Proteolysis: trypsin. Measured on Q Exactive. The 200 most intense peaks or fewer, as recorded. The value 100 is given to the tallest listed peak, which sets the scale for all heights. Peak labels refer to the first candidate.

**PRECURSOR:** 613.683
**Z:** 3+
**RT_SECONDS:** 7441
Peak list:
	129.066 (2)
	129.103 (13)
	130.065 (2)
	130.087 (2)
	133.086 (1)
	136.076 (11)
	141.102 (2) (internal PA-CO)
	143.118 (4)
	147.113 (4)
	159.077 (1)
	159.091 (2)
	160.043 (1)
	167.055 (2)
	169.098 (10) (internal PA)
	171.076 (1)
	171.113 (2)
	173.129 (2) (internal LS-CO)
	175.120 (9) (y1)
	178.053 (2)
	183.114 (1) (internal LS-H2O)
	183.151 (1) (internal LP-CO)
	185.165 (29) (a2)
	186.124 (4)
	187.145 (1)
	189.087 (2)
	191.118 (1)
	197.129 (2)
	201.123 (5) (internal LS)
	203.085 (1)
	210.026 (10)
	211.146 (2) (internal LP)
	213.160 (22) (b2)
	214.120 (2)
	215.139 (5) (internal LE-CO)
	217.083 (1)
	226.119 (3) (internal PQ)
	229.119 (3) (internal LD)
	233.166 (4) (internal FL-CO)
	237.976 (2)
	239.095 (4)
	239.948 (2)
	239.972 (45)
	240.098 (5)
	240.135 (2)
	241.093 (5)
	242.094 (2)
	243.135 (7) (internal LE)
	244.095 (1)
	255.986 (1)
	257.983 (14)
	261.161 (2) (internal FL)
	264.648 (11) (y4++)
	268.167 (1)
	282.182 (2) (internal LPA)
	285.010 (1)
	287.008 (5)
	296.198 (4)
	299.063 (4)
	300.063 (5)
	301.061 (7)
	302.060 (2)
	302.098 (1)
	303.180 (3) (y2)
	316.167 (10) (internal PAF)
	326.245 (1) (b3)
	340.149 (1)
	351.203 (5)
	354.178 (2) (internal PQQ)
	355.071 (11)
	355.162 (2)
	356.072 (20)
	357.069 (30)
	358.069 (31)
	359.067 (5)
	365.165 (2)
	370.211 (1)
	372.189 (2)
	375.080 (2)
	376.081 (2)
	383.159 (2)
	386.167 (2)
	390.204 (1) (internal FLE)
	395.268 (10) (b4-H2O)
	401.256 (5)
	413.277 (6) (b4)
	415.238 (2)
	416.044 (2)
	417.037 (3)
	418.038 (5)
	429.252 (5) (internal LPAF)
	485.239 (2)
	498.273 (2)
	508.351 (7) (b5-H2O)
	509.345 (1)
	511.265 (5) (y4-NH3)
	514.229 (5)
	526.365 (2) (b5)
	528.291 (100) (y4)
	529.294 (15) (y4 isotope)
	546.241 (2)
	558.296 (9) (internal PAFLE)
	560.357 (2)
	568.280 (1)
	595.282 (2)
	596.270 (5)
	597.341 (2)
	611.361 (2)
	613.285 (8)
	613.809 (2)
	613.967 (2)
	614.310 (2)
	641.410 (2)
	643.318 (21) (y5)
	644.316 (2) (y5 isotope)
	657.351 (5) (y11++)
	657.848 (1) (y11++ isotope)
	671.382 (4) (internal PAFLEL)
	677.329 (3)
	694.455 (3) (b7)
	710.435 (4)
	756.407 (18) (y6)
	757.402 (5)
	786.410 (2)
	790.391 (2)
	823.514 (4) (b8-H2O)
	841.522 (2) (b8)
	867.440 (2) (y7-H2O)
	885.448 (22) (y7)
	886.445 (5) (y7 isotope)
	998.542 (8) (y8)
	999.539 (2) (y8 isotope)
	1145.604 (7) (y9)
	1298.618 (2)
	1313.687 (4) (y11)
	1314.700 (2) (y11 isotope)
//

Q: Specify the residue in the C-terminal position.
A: Arginine (R).

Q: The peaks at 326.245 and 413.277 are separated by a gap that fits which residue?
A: A difference of 87.032 is observed; it matches serine (S), residue mass 87.032.

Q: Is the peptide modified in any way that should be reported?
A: Modifications to report: none.

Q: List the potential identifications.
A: VILSLPAFLELDPQQR - 99%

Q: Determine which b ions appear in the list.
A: b2, b3, b4, b5, b7 and b8.

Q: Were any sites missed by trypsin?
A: Missed sites: 0.

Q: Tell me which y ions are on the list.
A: y1, y2, y4, y5, y6, y7, y8, y9 and y11.